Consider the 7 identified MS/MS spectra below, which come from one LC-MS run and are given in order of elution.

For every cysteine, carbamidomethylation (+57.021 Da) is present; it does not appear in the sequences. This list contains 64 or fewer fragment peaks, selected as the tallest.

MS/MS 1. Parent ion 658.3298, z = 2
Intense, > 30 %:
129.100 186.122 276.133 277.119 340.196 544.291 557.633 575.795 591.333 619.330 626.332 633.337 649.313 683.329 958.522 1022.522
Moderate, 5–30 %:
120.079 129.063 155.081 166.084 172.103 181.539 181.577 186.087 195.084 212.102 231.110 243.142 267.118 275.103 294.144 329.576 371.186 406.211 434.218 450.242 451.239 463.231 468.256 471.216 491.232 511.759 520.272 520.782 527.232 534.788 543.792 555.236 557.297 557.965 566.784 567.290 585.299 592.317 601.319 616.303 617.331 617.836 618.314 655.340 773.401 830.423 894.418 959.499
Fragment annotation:
| m/z | ion |
|---|---|
| 166.08 | y1 +F |
| 294.14 | y2 +Q |
| 633.34 | y6 |
| 186.12 | b2 +KG |
| 527.23 | b5 +M(+15.99)HG |
| 683.33 | b7 +GV |
| 894.42 | b10 +PGG |
| 1022.52 | b11 +K |
| 511.76 | b11++ |
| 575.80 | b12++ +Q |
| 276.13 | y2-H2O |
| 277.12 | y2-NH3 |
| 616.30 | y6-NH3 |
| 619.33 | b7-CH4SO |
| 773.40 | b9-CH4SO |
| 830.42 | b10-CH4SO |
| 958.52 | b11-CH4SO |
| 566.78 | b12-H2O++ |
| 567.29 | b12-NH3++ |
| 626.33 | precursor-CH4SO++ |
| 649.31 | precursor-H2O++ |
| 212.10 | PGG internal |
| 243.14 | GGK internal |
| 340.20 | PGGK internal |
| 468.26 | PGGKQ internal |
| 120.08 | Imm-F |
Peptide matches: {"KGM(+15.99)HGGVPGGKQF": "99%"}
Mods: oxidation on M3; Formula: C57H90N18O16S; Precursor mass error: -4.0 ppm; Backbone bonds with an ion: 6 of 12; Precursor neutral mass: 1314.645 Da

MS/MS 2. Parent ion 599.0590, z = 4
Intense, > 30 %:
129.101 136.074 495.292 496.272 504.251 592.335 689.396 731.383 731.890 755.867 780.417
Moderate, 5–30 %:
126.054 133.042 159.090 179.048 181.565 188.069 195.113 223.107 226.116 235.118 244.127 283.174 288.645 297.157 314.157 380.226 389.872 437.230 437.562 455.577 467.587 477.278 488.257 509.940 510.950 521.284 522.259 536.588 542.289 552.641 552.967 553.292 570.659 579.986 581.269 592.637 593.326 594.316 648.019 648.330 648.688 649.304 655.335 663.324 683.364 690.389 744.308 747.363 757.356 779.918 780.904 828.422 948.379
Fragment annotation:
| m/z | ion |
|---|---|
| 495.29 | y5 |
| 592.34 | y6 +P |
| 689.40 | y7 +P |
| 496.27 | b5 |
| 593.33 | b6 +P |
| 297.16 | b6++ |
| 663.32 | b13++ |
| 755.87 | b15++ +QG |
| 504.25 | b15+++ |
| 536.59 | b16+++ +P |
| 283.17 | y3-H2O |
| 380.23 | y4-H2O |
| 288.65 | b6-NH3++ |
| 522.26 | b11-NH3++ |
| 747.36 | b15-NH3++ |
| 477.28 | PPPGK internal |
Peptide matches: {"GRPQGPPQQGGHQQGPPPPPPGKP": "90%"}
Mods: none; Formula: C105H161N35O30; Precursor mass error: -3.3 ppm; Backbone bonds with an ion: 8 of 23; Precursor neutral mass: 2392.207 Da

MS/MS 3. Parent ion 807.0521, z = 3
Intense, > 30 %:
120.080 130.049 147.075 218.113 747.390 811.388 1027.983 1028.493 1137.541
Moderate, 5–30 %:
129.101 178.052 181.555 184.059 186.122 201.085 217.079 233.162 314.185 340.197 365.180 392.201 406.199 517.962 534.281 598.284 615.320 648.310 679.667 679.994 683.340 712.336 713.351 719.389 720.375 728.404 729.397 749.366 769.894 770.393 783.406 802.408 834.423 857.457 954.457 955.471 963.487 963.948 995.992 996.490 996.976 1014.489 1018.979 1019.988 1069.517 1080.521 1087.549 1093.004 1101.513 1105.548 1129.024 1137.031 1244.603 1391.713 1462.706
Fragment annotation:
| m/z | ion |
|---|---|
| 147.08 | y1 +Q |
| 218.11 | y2 +A |
| 365.18 | y3 +F |
| 314.19 | b4 |
| 598.28 | b6 +M(+15.99)H |
| 811.39 | b9 +GGV |
| 406.20 | b9++ |
| 713.35 | b15++ |
| 769.89 | b16++ +I |
| 834.42 | b17++ +E |
| 963.49 | b20++ +NGS |
| 1027.98 | b21++ +E |
| 1101.51 | b22++ +F |
| 1137.03 | b23++ +A |
| 130.05 | y1-NH3 |
| 201.09 | y2-NH3 |
| 1137.54 | y22-NH3++ |
| 120.08 | b3-H2O++ |
| 747.39 | b9-CH4SO |
| 954.46 | b20-H2O++ |
| 1018.98 | b21-H2O++ |
| 1093.00 | b22-NH3++ |
| 186.12 | GK internal |
| 217.08 | SE internal |
| 340.20 | PGGK internal |
| 615.32 | PGGKQF internal |
| 770.39 | b16++ M+1 |
| 1028.49 | b21++ M+1 |
Peptide matches: {"AGKGM(+15.99)HGGVPGGKQFIENGSEFAQ": "90%"}
Mods: oxidation on M5; Formula: C104H159N31O34S; Precursor mass error: -1.7 ppm; Backbone bonds with an ion: 10 of 23; Precursor neutral mass: 2418.134 Da

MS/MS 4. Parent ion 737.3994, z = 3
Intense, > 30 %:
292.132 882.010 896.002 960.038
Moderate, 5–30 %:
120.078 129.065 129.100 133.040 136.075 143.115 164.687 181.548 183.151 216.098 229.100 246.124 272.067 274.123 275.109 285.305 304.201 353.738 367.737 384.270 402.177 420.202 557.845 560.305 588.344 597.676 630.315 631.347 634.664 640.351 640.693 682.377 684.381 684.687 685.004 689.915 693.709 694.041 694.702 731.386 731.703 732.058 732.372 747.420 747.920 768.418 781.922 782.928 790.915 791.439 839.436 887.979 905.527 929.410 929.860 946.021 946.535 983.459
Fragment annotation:
| m/z | ion |
|---|---|
| 292.13 | y2 +CI |
| 694.70 | y18+++ |
| 384.27 | b3 +KVR |
| 367.74 | b7++ |
| 689.92 | b12++ |
| 747.42 | b13++ +D |
| 896.00 | b16++ +SPI |
| 960.04 | b17++ +Q |
| 274.12 | y2-H2O |
| 402.18 | y3-H2O |
| 781.92 | b14-H2O++ |
| 731.39 | precursor-H2O+++ |
Peptide matches: {"KVRGPPVSCIKRDSPIQCI": "90%"}
Mods: only the fixed ones; Formula: C94H164N30O27S2; Precursor mass error: -2.7 ppm; Backbone bonds with an ion: 7 of 18; Precursor neutral mass: 2209.176 Da

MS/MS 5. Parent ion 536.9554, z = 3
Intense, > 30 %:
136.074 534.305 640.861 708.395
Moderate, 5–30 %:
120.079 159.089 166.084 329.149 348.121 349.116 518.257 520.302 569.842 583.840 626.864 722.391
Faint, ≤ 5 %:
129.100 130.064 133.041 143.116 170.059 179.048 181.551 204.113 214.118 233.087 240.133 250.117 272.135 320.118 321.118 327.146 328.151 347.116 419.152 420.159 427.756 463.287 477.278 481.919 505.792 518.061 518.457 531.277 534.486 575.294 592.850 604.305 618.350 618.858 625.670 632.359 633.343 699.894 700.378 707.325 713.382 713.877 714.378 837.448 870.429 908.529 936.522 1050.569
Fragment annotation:
| m/z | ion |
|---|---|
| 166.08 | y1 +F |
| 329.15 | y2 +Y |
| 477.28 | b8++ |
| 505.79 | b9++ +G |
| 534.31 | b10++ +G |
| 583.84 | b11++ +V |
| 640.86 | b12++ +N |
| 722.39 | b13++ +Y |
| 1050.57 | b10-NH3 |
| 713.38 | b13-H2O++ |
| 713.88 | b13-NH3++ |
| 531.28 | precursor-NH3+++ |
| 214.12 | VN internal |
| 120.08 | Imm-F |
| 136.07 | Imm-Y |
| 714.38 | b13-NH3++ M+1 |
Peptide matches: {"LRARQQTVGGVNYF": "99%"}
Mods: none; Formula: C71H113N23O20; Precursor mass error: -5.5 ppm; Backbone bonds with an ion: 6 of 13; Precursor neutral mass: 1607.844 Da

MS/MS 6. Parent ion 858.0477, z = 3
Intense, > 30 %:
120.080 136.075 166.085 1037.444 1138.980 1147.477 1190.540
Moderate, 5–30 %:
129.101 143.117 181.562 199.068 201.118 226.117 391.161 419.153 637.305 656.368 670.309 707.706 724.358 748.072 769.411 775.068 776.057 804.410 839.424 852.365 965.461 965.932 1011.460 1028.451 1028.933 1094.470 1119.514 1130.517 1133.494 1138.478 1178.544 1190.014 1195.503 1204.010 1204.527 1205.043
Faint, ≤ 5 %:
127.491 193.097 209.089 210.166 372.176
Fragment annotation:
| m/z | ion |
|---|---|
| 166.09 | y1 +F |
| 1130.52 | y10 |
| 1011.46 | y18++ |
| 1178.54 | y21++ +GYN |
| 1094.47 | b10 |
| 1037.44 | b19++ |
| 1147.48 | b21++ +YG |
| 1204.01 | b22++ +I |
| 199.07 | b2-H2O |
| 419.15 | b4-H2O |
| 1028.45 | b19-H2O++ |
| 1028.93 | b19-NH3++ |
| 1138.48 | b21-H2O++ |
| 1138.98 | b21-NH3++ |
| 1195.50 | b22-NH3++ |
| 852.37 | precursor-NH3+++ |
| 120.08 | Imm-F |
| 136.08 | Imm-Y |
Peptide matches: {"ESGYNTRATNYNAGDRSTDYGIF": "90%"}
Mods: none; Formula: C109H158N32O41; Precursor mass error: -1.9 ppm; Backbone bonds with an ion: 7 of 22; Precursor neutral mass: 2571.121 Da

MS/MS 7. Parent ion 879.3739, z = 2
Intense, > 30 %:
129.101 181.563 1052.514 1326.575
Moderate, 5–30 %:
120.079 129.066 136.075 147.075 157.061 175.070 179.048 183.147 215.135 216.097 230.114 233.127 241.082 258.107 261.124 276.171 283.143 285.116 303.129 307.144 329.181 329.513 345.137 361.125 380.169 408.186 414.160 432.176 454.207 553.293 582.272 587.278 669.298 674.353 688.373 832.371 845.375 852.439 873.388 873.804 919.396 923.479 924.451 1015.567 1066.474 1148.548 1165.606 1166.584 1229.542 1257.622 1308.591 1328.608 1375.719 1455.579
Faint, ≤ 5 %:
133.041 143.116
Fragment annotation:
| m/z | ion |
|---|---|
| 179.05 | y1 +C |
| 307.14 | y2 +K |
| 454.21 | y3 +F |
| 582.27 | y5 +GA |
| 669.30 | y6 +S |
| 832.37 | y7 +Y |
| 919.40 | y8 +S |
| 1066.47 | y9 +F |
| 1229.54 | y10 +Y |
| 1326.58 | y11 +P |
| 175.07 | b2 +SS |
| 303.13 | b3 +Q |
| 432.18 | b4 +E |
| 1308.59 | y11-H2O |
| 157.06 | b2-H2O |
| 285.12 | b3-H2O |
| 414.16 | b4-H2O |
| 147.08 | a2 |
| 216.10 | SGA internal |
| 345.14 | SQE internal |
| 120.08 | Imm-F |
| 136.08 | Imm-Y |
Peptide matches: {"SSQEPYFSYSGAFKC": "99%"}
Mods: only the fixed ones; Formula: C79H108N18O26S; Precursor mass error: -4.0 ppm; Backbone bonds with an ion: 12 of 14; Precursor neutral mass: 1756.733 Da
Further peaks fit a co-eluting peptide: AGITNLKKCSTSPLLEACEFLRK [z=3] - b2 129.07, y6 852.44, y7 923.48, y8 1052.51, y9 1165.61

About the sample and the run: Species: Homo sapiens. Conditions of this sample: material: tear fluid; extract: endogenous peptides (10 kDa filtrate). A protease was not used on the sample before the peptides were measured. Setup: Orbitrap Eclipse, HCD.